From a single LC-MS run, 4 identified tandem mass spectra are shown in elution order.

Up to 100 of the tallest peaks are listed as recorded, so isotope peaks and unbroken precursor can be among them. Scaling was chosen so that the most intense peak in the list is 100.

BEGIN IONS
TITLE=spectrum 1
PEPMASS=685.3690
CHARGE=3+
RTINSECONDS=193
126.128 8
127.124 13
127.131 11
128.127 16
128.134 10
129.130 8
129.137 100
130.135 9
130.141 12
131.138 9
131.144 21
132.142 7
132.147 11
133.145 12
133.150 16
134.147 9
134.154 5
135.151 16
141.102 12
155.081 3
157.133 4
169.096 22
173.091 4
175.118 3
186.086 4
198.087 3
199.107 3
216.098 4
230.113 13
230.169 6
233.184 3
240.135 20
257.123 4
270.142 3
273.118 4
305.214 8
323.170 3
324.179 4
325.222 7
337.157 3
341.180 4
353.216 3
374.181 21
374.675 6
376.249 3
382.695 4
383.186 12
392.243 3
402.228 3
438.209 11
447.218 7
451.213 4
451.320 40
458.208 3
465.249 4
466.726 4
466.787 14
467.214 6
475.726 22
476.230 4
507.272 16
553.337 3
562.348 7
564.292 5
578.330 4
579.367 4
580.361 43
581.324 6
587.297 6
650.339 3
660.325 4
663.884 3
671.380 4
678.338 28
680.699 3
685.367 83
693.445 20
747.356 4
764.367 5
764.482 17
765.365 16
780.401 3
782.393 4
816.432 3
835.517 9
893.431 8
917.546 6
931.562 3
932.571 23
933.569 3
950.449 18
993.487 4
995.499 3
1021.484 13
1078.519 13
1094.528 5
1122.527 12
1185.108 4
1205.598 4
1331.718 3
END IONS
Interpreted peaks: {"129.14": "tag reporter", "685.37": "parent^3+", "580.36": "y2", "451.32": "y1", "678.34": "b4", "932.57": "y6", "169.10": "int(PA)", "131.14": "tag reporter", "693.45": "y3", "240.14": "int(PAA)", "950.45": "b7", "764.48": "y4", "135.15": "tag reporter", "128.13": "tag reporter", "133.15": "tag reporter", "765.37": "b5", "507.27": "b2", "466.79": "y6^2+", "230.11": "int(GAT)", "127.12": "tag reporter", "1021.48": "b8", "1122.53": "b9", "133.15": "tag reporter", "130.14": "tag reporter", "141.10": "int(PA-28)", "127.13": "tag reporter", "132.15": "tag reporter", "128.13": "tag reporter", "131.14": "tag reporter", "134.15": "tag reporter", "835.52": "y5", "130.14": "tag reporter", "126.13": "tag reporter", "893.43": "b6", "129.13": "tag reporter", "305.21": "intact tag", "132.14": "tag reporter", "562.35": "y2-18", "134.15": "tag reporter", "564.29": "b3", "660.33": "b4-18", "273.12": "int(SQG)", "993.49": "a8", "341.18": "int(ATPA)", "173.09": "int(AT)", "216.10": "int(SQ)", "747.36": "b5-18", "186.09": "int(QG)", "257.12": "int(QGA)", "392.24": "b1", "933.57": "y6 13C", "199.11": "int(TP)", "353.22": "int(PAAI)", "155.08": "int(AT-18)", "270.14": "int(ATP)", "650.34": "a4", "198.09": "int(SQ-18)"}
Possible identities:
  (+304.21)-SDGNSQGATPAAIEK(+304.21) - 99%
Elemental formula: C74[13C]14H146N20[15N]4O31 | Error: -4.1 ppm | Bonds covered: 14 of 14 | Order not fixed by the main ion series: none

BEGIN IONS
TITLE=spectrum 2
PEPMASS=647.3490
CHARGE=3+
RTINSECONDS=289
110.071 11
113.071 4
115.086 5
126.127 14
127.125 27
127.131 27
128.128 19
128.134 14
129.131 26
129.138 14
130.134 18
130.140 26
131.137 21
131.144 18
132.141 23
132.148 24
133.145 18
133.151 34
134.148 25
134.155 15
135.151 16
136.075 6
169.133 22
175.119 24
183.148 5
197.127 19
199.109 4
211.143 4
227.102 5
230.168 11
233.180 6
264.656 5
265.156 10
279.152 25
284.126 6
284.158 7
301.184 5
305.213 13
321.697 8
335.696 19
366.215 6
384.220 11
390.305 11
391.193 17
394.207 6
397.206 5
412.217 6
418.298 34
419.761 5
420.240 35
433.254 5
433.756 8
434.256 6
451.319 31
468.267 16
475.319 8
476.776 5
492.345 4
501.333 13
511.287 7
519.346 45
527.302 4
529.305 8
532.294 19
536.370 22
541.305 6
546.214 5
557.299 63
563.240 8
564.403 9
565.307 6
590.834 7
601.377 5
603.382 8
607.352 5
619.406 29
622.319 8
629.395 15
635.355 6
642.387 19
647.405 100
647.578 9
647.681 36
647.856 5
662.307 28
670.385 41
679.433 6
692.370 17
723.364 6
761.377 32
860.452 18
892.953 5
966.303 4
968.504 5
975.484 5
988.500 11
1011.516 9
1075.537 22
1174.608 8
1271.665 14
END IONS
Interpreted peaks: {"133.15": "tag reporter", "418.30": "b1", "761.38": "y11^2+", "451.32": "y1", "127.13": "tag reporter", "127.13": "tag reporter", "130.14": "tag reporter", "129.13": "tag reporter", "134.15": "tag reporter", "132.15": "tag reporter", "132.14": "tag reporter", "131.14": "tag reporter", "128.13": "tag reporter", "133.15": "tag reporter", "131.14": "tag reporter", "130.13": "tag reporter", "692.37": "b4", "135.15": "tag reporter", "134.16": "tag reporter", "128.13": "tag reporter", "129.14": "tag reporter", "126.13": "tag reporter", "305.21": "intact tag", "390.31": "a1", "564.40": "y2", "475.32": "b2", "679.43": "y3", "635.36": "b3", "975.48": "b7", "607.35": "a3"}
Possible identities:
  (+304.21)-LGC(+57.02)GPEGERDIK(+304.21) selected as M+1 - 90%
Elemental formula: C70[13C]14H141N19[15N]4O26S | Bonds covered: 8 of 11 | Order not fixed by the main ion series: P5-G7, E8-R9

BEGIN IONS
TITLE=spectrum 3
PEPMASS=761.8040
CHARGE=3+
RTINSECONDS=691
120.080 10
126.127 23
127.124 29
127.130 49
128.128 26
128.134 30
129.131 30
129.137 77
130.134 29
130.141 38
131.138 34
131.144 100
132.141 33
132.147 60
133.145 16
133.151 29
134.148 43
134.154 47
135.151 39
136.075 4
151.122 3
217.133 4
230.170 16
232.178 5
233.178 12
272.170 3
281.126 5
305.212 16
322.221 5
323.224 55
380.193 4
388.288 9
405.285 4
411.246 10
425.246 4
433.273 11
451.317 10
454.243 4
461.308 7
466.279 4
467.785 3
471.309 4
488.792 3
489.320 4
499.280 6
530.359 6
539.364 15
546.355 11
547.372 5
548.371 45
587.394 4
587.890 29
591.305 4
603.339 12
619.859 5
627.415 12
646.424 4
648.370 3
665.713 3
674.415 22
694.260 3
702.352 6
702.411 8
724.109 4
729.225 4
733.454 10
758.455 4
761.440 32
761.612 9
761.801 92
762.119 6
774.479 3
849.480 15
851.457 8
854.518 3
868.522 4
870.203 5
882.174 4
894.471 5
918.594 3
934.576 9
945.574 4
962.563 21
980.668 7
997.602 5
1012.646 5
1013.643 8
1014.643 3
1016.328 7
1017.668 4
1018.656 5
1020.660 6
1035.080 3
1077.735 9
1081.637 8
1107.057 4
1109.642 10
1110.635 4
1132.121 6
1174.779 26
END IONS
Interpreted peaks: {"131.14": "tag reporter", "761.80": "parent^3+", "129.14": "tag reporter", "132.15": "tag reporter", "127.13": "tag reporter", "134.15": "tag reporter", "548.37": "y2", "134.15": "tag reporter", "135.15": "tag reporter", "130.14": "tag reporter", "131.14": "tag reporter", "132.14": "tag reporter", "129.13": "tag reporter", "128.13": "tag reporter", "133.15": "tag reporter", "587.89": "y5^2+", "127.12": "tag reporter", "130.13": "tag reporter", "1174.78": "y5", "128.13": "tag reporter", "126.13": "tag reporter", "674.42": "a5", "962.56": "b7", "133.15": "tag reporter", "305.21": "intact tag", "539.36": "y4^2+", "849.48": "b6", "603.34": "b4", "627.42": "int(PPK(+304.21))", "1109.64": "b8", "120.08": "imm. F", "451.32": "y1", "1077.74": "y4", "1081.64": "a8", "702.41": "b5", "980.67": "y3", "530.36": "y2-18", "868.52": "b11^2+", "774.48": "int(FPPK(+304.21))"}
Possible identities:
  (+304.21)-GGPSVFLFPPK(+304.21)PK(+304.21) - 95%
Elemental formula: C92[13C]21H178N18[15N]6O24 | Error: -3.1 ppm | Bonds covered: 9 of 12 | Order not fixed by the main ion series: G1-S4

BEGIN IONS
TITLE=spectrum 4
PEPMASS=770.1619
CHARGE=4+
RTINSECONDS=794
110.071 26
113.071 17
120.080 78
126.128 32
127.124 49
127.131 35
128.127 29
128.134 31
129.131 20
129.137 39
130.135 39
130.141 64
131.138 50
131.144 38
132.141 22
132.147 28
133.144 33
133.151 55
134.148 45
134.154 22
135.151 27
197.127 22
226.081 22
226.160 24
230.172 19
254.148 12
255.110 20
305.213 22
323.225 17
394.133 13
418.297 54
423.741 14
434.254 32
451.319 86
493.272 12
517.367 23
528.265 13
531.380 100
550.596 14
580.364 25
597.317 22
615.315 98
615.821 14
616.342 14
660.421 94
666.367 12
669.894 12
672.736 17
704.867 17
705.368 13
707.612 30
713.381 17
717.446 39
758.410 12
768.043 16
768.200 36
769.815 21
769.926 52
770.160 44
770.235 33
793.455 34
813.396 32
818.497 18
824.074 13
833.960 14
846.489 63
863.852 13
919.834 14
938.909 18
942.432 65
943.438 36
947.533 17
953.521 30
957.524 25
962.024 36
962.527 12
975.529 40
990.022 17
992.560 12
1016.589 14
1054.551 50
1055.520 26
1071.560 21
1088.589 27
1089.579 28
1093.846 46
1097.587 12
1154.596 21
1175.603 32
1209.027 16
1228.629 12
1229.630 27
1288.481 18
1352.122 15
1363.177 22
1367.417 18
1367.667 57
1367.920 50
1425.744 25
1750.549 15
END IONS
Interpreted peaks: {"451.32": "y1", "120.08": "imm. F", "942.43": "b5", "130.14": "tag reporter", "133.15": "tag reporter", "1054.55": "b15^2+", "131.14": "tag reporter", "127.12": "tag reporter", "134.15": "tag reporter", "130.14": "tag reporter", "129.14": "tag reporter", "131.14": "tag reporter", "962.02": "y13^2+", "943.44": "b5 13C", "127.13": "tag reporter", "133.14": "tag reporter", "813.40": "b4", "126.13": "tag reporter", "1175.60": "b17^2+", "434.25": "b1", "128.13": "tag reporter", "953.52": "y13-17^2+", "128.13": "tag reporter", "132.15": "tag reporter", "135.15": "tag reporter", "1055.52": "b6", "580.36": "y2", "226.16": "y1^2+", "305.21": "intact tag", "134.15": "tag reporter", "132.14": "tag reporter", "597.32": "b2", "1154.60": "b7", "129.13": "tag reporter", "990.02": "b14^2+", "833.96": "y11^2+", "962.53": "y13^2+ 13C"}
Possible identities:
  (+304.21)-EYSEELVQQLALRDELEFEK(+304.21) selected as M+1 - 99%
Elemental formula: C125[13C]14H220N28[15N]4O45 | Bonds covered: 12 of 19 | Order not fixed by the main ion series: S3-E4, L10-D14, L16-E17

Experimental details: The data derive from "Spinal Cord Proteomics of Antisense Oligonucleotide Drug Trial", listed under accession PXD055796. Sample origin: Homo sapiens. Recorded for this sample: run type: fraction series; material: spinal cord tissue; extract: high-pH reversed-phase peptide fraction; fraction: 62. Proteolysis: trypsin. Acquisition details: instrument Orbitrap Astral, fragmentation HCD.